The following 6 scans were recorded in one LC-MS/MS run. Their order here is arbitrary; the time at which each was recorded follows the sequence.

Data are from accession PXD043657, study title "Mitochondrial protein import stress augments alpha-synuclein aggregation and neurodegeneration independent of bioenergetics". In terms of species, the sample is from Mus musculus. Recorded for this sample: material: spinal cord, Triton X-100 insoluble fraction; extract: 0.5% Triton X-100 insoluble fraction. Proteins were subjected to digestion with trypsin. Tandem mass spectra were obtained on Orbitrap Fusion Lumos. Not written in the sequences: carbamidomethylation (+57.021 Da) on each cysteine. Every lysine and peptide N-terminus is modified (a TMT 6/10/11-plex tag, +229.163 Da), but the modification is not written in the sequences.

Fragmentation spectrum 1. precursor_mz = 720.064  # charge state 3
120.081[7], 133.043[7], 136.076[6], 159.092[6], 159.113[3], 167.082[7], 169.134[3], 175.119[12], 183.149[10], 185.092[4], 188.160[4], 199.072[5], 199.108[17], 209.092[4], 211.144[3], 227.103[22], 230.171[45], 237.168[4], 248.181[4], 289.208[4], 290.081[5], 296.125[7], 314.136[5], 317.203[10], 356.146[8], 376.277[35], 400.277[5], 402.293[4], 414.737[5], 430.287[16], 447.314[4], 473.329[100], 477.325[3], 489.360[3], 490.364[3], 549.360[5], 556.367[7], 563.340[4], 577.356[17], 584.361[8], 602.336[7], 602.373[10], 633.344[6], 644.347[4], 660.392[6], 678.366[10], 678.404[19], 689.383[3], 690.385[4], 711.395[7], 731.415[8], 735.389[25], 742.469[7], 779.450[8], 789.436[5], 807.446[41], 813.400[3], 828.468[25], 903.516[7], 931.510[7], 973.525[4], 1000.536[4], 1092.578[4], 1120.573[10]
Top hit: SLFTEPSEPLPEEPK - 0.99
Ions assigned:
120.081[7] [immonium F], 133.043[7] [none], 136.076[6] [none], 159.092[6] [none], 159.113[3] [none], 167.082[7] [internal PS-18], 169.134[3] [none], 175.119[12] [none], 183.149[10] [internal PL-28], 185.092[4] [internal PS], 188.160[4] [none], 199.072[5] [none], 199.108[17] [internal EP-28], 209.092[4] [internal EP-18], 211.144[3] [internal PL], 227.103[22] [internal EP], 230.171[45] [tag ion], 237.168[4] [y2^2], 248.181[4] [none], 289.208[4] [a1], 290.081[5] [none], 296.125[7] [internal EPS-18], 314.136[5] [internal EPS], 317.203[10] [b1], 356.146[8] [internal PEE], 376.277[35] [y1], 400.277[5] [none], 402.293[4] [a2], 414.737[5] [y5^2], 430.287[16] [b2], 447.314[4] [none], 473.329[100] [y2], 477.325[3] [none], 489.360[3] [none], 490.364[3] [none], 549.360[5] [a3], 556.367[7] [none], 563.340[4] [none], 577.356[17] [b3], 584.361[8] [y3-18], 602.336[7] [none], 602.373[10] [y3], 633.344[6] [none], 644.347[4] [none], 660.392[6] [b4-18], 678.366[10] [none], 678.404[19] [b4], 689.383[3] [none], 690.385[4] [none], 711.395[7] [none], 731.415[8] [y4], 735.389[25] [none], 742.469[7] [none], 779.450[8] [a5], 789.436[5] [b5-18], 807.446[41] [b5], 813.400[3] [none], 828.468[25] [y5], 903.516[7] [none], 931.510[7] [none], 973.525[4] [b7-18], 1000.536[4] [none], 1092.578[4] [a8], 1120.573[10] [b8]
RT (min): 100.0

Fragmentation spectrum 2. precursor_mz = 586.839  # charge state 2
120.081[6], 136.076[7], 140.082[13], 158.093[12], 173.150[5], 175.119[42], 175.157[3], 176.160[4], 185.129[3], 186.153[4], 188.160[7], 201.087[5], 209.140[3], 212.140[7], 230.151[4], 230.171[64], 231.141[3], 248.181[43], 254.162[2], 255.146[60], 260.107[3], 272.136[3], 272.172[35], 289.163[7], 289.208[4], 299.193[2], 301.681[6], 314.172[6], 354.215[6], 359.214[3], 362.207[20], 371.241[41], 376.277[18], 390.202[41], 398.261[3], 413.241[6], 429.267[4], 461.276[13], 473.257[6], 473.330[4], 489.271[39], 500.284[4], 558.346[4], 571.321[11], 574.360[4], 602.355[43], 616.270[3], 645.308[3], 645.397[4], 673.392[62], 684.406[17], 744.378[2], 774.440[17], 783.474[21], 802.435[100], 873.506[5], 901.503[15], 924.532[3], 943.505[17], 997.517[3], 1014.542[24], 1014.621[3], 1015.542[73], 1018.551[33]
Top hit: CVLAEVPR - 0.99
Ions assigned:
120.081[6] [none], 136.076[7] [none], 140.082[13] [none], 158.093[12] [y1-17], 173.150[5] [none], 175.119[42] [y1], 175.157[3] [none], 176.160[4] [none], 185.129[3] [internal LA], 186.153[4] [none], 188.160[7] [none], 201.087[5] [internal AE], 209.140[3] [none], 212.140[7] [none], 230.151[4] [none], 230.171[64] [tag ion], 231.141[3] [none], 248.181[43] [none], 254.162[2] [y2-18], 255.146[60] [y2-17], 260.107[3] [none], 272.136[3] [none], 272.172[35] [y2], 289.163[7] [none], 289.208[4] [none], 299.193[2] [none], 301.681[6] [none], 314.172[6] [internal LAE], 354.215[6] [y3-17], 359.214[3] [none], 362.207[20] [a1], 371.241[41] [y3], 376.277[18] [none], 390.202[41] [b1], 398.261[3] [none], 413.241[6] [internal VLAE], 429.267[4] [none], 461.276[13] [a2], 473.257[6] [none], 473.330[4] [none], 489.271[39] [b2], 500.284[4] [y4], 558.346[4] [none], 571.321[11] [y5], 574.360[4] [a3], 602.355[43] [b3], 616.270[3] [none], 645.308[3] [none], 645.397[4] [a4], 673.392[62] [b4], 684.406[17] [y6], 744.378[2] [none], 774.440[17] [a5], 783.474[21] [y7], 802.435[100] [b5], 873.506[5] [a6], 901.503[15] [b6], 924.532[3] [none], 943.505[17] [none], 997.517[3] [none], 1014.542[24] [none], 1014.621[3] [none], 1015.542[73] [none], 1018.551[33] [none]
RT (min): 74.4

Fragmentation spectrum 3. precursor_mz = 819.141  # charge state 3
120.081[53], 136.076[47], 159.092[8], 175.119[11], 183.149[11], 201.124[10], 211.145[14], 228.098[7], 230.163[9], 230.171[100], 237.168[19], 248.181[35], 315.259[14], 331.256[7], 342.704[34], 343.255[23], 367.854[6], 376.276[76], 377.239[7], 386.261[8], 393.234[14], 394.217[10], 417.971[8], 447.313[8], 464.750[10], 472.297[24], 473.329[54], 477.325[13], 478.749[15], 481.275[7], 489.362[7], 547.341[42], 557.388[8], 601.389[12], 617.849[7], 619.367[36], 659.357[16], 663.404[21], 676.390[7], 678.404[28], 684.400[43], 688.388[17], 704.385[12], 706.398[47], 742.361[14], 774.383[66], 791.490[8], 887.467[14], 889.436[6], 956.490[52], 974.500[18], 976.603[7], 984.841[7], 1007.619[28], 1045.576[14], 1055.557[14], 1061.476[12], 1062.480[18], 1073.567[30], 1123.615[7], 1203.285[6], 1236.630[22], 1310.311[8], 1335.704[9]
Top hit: LGSGDDISVYVIPLIHGNK - 0.99
Ions assigned:
120.081[53] [none], 136.076[47] [immonium Y], 159.092[8] [none], 175.119[11] [none], 183.149[11] [internal IP-28], 201.124[10] [internal IS], 211.145[14] [internal IP], 228.098[7] [none], 230.163[9] [none], 230.171[100] [tag ion], 237.168[19] [none], 248.181[35] [none], 315.259[14] [a1], 331.256[7] [none], 342.704[34] [y4^2], 343.255[23] [b1], 367.854[6] [none], 376.276[76] [y1], 377.239[7] [none], 386.261[8] [none], 393.234[14] [none], 394.217[10] [none], 417.971[8] [none], 447.313[8] [none], 464.750[10] [none], 472.297[24] [none], 473.329[54] [none], 477.325[13] [none], 478.749[15] [none], 481.275[7] [none], 489.362[7] [none], 547.341[42] [y3], 557.388[8] [none], 601.389[12] [none], 617.849[7] [none], 619.367[36] [none], 659.357[16] [b5], 663.404[21] [none], 676.390[7] [none], 678.404[28] [none], 684.400[43] [y4], 688.388[17] [none], 704.385[12] [none], 706.398[47] [none], 742.361[14] [none], 774.383[66] [b6], 791.490[8] [none], 887.467[14] [b7], 889.436[6] [none], 956.490[52] [b8-18], 974.500[18] [b8], 976.603[7] [none], 984.841[7] [none], 1007.619[28] [y7], 1045.576[14] [a9], 1055.557[14] [b9-18], 1061.476[12] [none], 1062.480[18] [none], 1073.567[30] [b9], 1123.615[7] [none], 1203.285[6] [none], 1236.630[22] [b10], 1310.311[8] [none], 1335.704[9] [b11]
RT (min): 116.0

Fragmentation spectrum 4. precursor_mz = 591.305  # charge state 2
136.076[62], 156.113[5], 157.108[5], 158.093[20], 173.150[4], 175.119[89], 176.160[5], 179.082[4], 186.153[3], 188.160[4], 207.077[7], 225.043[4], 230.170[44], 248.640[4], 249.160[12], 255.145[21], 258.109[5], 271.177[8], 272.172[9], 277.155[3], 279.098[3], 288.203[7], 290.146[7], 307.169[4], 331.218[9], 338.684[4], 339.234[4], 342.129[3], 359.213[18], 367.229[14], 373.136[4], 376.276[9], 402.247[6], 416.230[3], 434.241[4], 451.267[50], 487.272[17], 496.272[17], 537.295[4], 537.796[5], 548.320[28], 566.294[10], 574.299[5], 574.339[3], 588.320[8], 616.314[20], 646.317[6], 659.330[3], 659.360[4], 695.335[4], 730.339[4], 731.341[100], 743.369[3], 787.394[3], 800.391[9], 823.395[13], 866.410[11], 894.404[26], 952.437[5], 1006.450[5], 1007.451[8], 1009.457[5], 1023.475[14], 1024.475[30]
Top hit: EQEDYIR - 0.99
Ions assigned:
136.076[62] [immonium Y], 156.113[5] [none], 157.108[5] [y1-18], 158.093[20] [y1-17], 173.150[4] [none], 175.119[89] [y1], 176.160[5] [none], 179.082[4] [none], 186.153[3] [none], 188.160[4] [none], 207.077[7] [none], 225.043[4] [none], 230.170[44] [tag ion], 248.640[4] [none], 249.160[12] [internal YI-28], 255.145[21] [none], 258.109[5] [internal QE], 271.177[8] [y2-17], 272.172[9] [none], 277.155[3] [internal YI], 279.098[3] [internal DY], 288.203[7] [y2], 290.146[7] [none], 307.169[4] [none], 331.218[9] [a1], 338.684[4] [none], 339.234[4] [none], 342.129[3] [none], 359.213[18] [b1], 367.229[14] [none], 373.136[4] [internal QED], 376.276[9] [none], 402.247[6] [none], 416.230[3] [none], 434.241[4] [y3-17], 451.267[50] [y3], 487.272[17] [b2], 496.272[17] [none], 537.295[4] [none], 537.796[5] [none], 548.320[28] [none], 566.294[10] [y4], 574.299[5] [none], 574.339[3] [none], 588.320[8] [a3], 616.314[20] [b3], 646.317[6] [none], 659.330[3] [none], 659.360[4] [none], 695.335[4] [y5], 730.339[4] [none], 731.341[100] [b4], 743.369[3] [none], 787.394[3] [none], 800.391[9] [none], 823.395[13] [y6], 866.410[11] [a5], 894.404[26] [b5], 952.437[5] [none], 1006.450[5] [none], 1007.451[8] [none], 1009.457[5] [none], 1023.475[14] [none], 1024.475[30] [none]
RT (min): 39.0

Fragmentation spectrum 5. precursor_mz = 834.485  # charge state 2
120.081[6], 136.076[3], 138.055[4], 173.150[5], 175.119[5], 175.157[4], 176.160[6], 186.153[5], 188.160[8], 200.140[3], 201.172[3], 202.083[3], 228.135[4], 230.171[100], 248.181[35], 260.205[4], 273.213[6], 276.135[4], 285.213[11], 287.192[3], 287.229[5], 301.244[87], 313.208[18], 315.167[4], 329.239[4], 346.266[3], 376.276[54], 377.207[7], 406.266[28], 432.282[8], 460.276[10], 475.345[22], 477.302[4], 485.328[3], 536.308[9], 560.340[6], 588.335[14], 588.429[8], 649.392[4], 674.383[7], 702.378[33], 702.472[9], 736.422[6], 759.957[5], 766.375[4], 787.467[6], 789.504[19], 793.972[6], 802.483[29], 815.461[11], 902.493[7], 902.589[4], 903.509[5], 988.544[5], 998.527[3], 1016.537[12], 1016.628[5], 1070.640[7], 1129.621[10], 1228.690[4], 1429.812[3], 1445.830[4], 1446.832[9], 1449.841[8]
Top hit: M[Oxidation]FQNISNIVK - 0.99
Ions assigned:
120.081[6] [immonium F], 136.076[3] [none], 138.055[4] [none], 173.150[5] [none], 175.119[5] [none], 175.157[4] [none], 176.160[6] [none], 186.153[5] [none], 188.160[8] [none], 200.140[3] [none], 201.172[3] [none], 202.083[3] [none], 228.135[4] [none], 230.171[100] [tag ion], 248.181[35] [none], 260.205[4] [none], 273.213[6] [none], 276.135[4] [none], 285.213[11] [none], 287.192[3] [none], 287.229[5] [none], 301.244[87] [none], 313.208[18] [none], 315.167[4] [none], 329.239[4] [none], 346.266[3] [none], 376.276[54] [y1], 377.207[7] [b1], 406.266[28] [none], 432.282[8] [none], 460.276[10] [b2-64], 475.345[22] [y2], 477.302[4] [none], 485.328[3] [none], 536.308[9] [none], 560.340[6] [none], 588.335[14] [b3-64], 588.429[8] [y3], 649.392[4] [none], 674.383[7] [none], 702.378[33] [b4-64], 702.472[9] [y4], 736.422[6] [none], 759.957[5] [none], 766.375[4] [b4], 787.467[6] [none], 789.504[19] [y5], 793.972[6] [none], 802.483[29] [prec-64^2], 815.461[11] [b5-64], 902.493[7] [b6-64], 902.589[4] [y6], 903.509[5] [none], 988.544[5] [none], 998.527[3] [none], 1016.537[12] [b7-64], 1016.628[5] [y7], 1070.640[7] [none], 1129.621[10] [b8-64], 1228.690[4] [b9-64], 1429.812[3] [none], 1445.830[4] [none], 1446.832[9] [none], 1449.841[8] [none]
RT (min): 83.8

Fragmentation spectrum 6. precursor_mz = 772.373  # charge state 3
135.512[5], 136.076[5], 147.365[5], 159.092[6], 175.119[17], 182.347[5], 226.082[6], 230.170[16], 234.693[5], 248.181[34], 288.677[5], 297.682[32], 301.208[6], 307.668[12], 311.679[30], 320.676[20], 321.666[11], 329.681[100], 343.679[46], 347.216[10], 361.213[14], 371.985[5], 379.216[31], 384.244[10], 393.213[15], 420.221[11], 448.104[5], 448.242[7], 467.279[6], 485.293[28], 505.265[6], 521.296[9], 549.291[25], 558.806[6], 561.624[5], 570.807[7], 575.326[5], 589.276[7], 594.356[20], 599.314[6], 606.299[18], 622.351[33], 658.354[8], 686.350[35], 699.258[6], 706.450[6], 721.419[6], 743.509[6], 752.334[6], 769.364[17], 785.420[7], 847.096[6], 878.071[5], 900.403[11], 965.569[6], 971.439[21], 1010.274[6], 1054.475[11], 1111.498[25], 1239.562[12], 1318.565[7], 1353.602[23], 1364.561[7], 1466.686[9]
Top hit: AM[Oxidation]THVINQGM[Oxidation]AMYWGTSR - 0.99
Ions assigned:
135.512[5] [none], 136.076[5] [immonium Y], 147.365[5] [none], 159.092[6] [immonium W], 175.119[17] [y1], 182.347[5] [none], 226.082[6] [none], 230.170[16] [tag ion], 234.693[5] [none], 248.181[34] [none], 288.677[5] [none], 297.682[32] [none], 301.208[6] [b1], 307.668[12] [none], 311.679[30] [none], 320.676[20] [none], 321.666[11] [none], 329.681[100] [none], 343.679[46] [b4^2], 347.216[10] [none], 361.213[14] [none], 371.985[5] [none], 379.216[31] [none], 384.244[10] [b2-64], 393.213[15] [b5^2], 420.221[11] [y4], 448.104[5] [none], 448.242[7] [b2], 467.279[6] [none], 485.293[28] [b3-64], 505.265[6] [none], 521.296[9] [a3], 549.291[25] [b3], 558.806[6] [none], 561.624[5] [none], 570.807[7] [b8^2], 575.326[5] [none], 589.276[7] [y5-17], 594.356[20] [none], 599.314[6] [b9^2], 606.299[18] [y5], 622.351[33] [b4-64], 658.354[8] [a4], 686.350[35] [b4], 699.258[6] [none], 706.450[6] [none], 721.419[6] [b5-64], 743.509[6] [none], 752.334[6] [y6-17], 769.364[17] [y6], 785.420[7] [b5], 847.096[6] [none], 878.071[5] [none], 900.403[11] [y7], 965.569[6] [none], 971.439[21] [y8], 1010.274[6] [none], 1054.475[11] [y9-64], 1111.498[25] [y10-64], 1239.562[12] [y11-64], 1318.565[7] [none], 1353.602[23] [y12-64], 1364.561[7] [none], 1466.686[9] [y13-64]
RT (min): 64.0